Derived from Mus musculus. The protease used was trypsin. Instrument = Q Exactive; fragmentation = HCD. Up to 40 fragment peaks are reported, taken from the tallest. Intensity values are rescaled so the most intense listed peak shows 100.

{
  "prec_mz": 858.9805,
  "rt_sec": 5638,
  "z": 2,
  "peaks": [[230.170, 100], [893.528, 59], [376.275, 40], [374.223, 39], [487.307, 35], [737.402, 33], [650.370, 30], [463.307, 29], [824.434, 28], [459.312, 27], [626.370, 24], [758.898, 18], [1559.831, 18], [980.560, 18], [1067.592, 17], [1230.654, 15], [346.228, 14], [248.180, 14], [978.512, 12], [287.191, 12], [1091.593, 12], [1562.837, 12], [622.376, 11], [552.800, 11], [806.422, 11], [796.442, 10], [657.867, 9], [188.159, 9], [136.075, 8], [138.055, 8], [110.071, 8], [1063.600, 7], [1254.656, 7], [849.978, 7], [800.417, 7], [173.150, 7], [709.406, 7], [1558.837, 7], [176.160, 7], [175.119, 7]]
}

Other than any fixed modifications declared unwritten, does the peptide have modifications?
Yep: a TMT 6/10/11-plex tag on the N-terminus and a TMT 6/10/11-plex tag on K12.

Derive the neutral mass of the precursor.
Subtract 1.00728 from the m/z and multiply the result by 2: 1715.946 Da.

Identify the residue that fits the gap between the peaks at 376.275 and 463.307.
The match is serine (S): gap 87.032, residue mass 87.032.

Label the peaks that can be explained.
imm Y: 136.075
whole tag: 230.170
b1: 287.191
a2: 346.228
b2: 374.223
y1: 376.275
a3: 459.312
y2: 463.307
b3: 487.307
a4: 622.376
y3: 626.370
b4: 650.370
a5: 709.406
b5: 737.402
a6: 796.442
b6-H2O: 806.422
b6: 824.434
parent-H2O++: 849.978
y6: 893.528
b8: 978.512
y7: 980.560
a9: 1063.600
y8: 1067.592
b9: 1091.593
y9: 1230.654
b10: 1254.656

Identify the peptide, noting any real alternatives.
[+229.1629]-GSIYSSPGLYSK[+229.1629]
Confidence: 0.99

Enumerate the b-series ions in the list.
b1, b2, b3, b4, b5, b6, b8, b9 and b10.

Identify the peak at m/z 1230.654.
mz=1230.654; ion=y9; description=the last 9 residues (YSSPGLYSK), charge 1+

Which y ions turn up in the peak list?
y1, y2, y3, y6, y7, y8 and y9.